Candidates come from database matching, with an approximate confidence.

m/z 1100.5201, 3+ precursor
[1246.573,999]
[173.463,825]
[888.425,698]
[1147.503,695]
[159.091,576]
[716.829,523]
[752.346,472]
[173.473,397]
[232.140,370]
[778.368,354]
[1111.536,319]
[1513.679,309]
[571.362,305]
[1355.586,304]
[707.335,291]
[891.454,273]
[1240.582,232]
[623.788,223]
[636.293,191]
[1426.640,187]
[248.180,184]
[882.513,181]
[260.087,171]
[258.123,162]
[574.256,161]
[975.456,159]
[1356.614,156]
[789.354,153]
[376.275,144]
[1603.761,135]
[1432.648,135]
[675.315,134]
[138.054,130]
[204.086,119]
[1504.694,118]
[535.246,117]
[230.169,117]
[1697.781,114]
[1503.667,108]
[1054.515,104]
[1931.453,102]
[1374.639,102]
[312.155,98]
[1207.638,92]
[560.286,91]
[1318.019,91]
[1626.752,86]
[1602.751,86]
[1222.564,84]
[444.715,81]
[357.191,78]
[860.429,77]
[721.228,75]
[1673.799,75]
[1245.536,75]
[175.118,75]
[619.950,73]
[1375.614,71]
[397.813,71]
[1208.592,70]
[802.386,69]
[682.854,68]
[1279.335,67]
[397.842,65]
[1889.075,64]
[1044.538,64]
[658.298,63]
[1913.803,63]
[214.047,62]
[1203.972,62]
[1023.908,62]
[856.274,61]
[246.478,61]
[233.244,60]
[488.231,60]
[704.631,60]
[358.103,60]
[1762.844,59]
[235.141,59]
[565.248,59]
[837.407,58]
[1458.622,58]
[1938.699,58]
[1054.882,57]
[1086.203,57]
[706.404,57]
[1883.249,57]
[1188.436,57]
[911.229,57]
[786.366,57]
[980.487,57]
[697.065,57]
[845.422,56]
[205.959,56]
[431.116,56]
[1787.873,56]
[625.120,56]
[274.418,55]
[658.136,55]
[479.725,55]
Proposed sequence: [+229.1629]-SNEDGGVSGDVWAVALSADEGYLAATTSDGR - 99%
Modified residues: a TMT 6/10/11-plex tag on the N-terminus
Calculated mass: 3298.5429 Da
Error: -1.3 ppm
Explained intensity: 50%
Backbone bonds with an ion: 22 of 30
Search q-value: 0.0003
Ions assigned:
m/z 175.118: y(1)
m/z 232.140: y(2)
m/z 535.246: y(5)
m/z 636.293: y(6)
m/z 707.335: y(7)
m/z 778.368: y(8)
m/z 891.454: y(9)
m/z 1054.515: y(10)
m/z 1111.536: y(11)
m/z 1240.582: y(12)
m/z 1426.640: y(14)
m/z 1513.679: y(15)
m/z 1626.752: y(16)
m/z 1697.781: y(17)
m/z 560.286: b(3)
m/z 675.315: b(4)
m/z 789.354: b(6)
m/z 888.425: b(7)
m/z 975.456: b(8)
m/z 1147.503: b(10)
m/z 1246.573: b(11)
m/z 1432.648: b(12)
m/z 1602.751: b(14)
m/z 1673.799: b(15)
m/z 1222.564: y(12)-H2O
m/z 860.429: a(7)
m/z 258.123: WA internal
m/z 260.087: SGD internal
m/z 357.191: VWA internal
m/z 159.091: imm W
m/z 230.169: cleaved tag
m/z 1603.761: b(14) M+1

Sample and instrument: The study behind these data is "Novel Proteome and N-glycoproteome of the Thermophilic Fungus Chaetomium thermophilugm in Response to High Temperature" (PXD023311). The sample under study is from Thermochaetoides thermophila. Recorded for this sample: strain: CGMCC 3.17990; material: mycelium; medium: CCM medium; time: 3 days growth; temperature: 30, 50 and 55 °C mixed in one TMT set; fraction: 6. enzyme=trypsin. Mass spectrometer: Q Exactive Plus. Fragmentation method: HCD.